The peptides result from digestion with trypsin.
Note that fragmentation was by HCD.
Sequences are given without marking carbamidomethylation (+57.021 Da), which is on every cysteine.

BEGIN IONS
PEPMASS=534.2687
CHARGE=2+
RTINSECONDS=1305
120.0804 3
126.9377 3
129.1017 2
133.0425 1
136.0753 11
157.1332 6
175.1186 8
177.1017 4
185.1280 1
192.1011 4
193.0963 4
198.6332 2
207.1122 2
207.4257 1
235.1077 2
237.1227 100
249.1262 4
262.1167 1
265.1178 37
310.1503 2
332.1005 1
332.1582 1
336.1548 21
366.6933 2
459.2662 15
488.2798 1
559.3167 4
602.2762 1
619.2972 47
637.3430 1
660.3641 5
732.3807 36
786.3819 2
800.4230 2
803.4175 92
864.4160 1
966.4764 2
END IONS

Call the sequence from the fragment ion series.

Neutral precursor mass: 1066.523 Da, from m/z 534.2687 at charge 2+.

y ions, from the C-terminus, starting at water plus a proton (19.018):
y1 175.1186: +156.1008 = R
y 459.2662: +284.1476 = a gap (could be Q + R, in either order)
y 619.2972: +160.0310 = C(+57.02)
y 732.3807: +113.0835 = L/I
y 803.4175: +71.0368 = A
y 966.4764: +163.0589 = Y
From the final y ion to the full peptide (MH+): 101.05 = T

b-ion series, N-terminus onward, starting at 1.007 (a proton):
b2 265.1178: +264.1105 = a gap (could be T + Y, in either order)
b3 336.1548: +71.0370 = A

Together the steps give TYALC(284.1476 Da)R, with each open stretch written as its mass. Read L as L or I.

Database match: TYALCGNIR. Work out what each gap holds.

284.1476: GNI, 284.148 by calculation
Peptide mass: 1066.523 Da (calculated).

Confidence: 99%
Peaks accounted for:
  175.1186 y1
  459.2662 y4
  619.2972 y5
  310.1503 y5^2
  732.3807 y6
  366.6933 y6^2
  803.4175 y7
  966.4764 y8
  265.1178 b2
  336.1548 b3
  602.2762 y5-NH3
  237.1227 a2
  157.1332 int. AL-CO
  185.1280 int. AL
  207.1122 int. YA-CO
  235.1077 int. YA
  332.1005 int. CGN
  133.0425 Imm-C(cam)
  136.0753 Imm-Y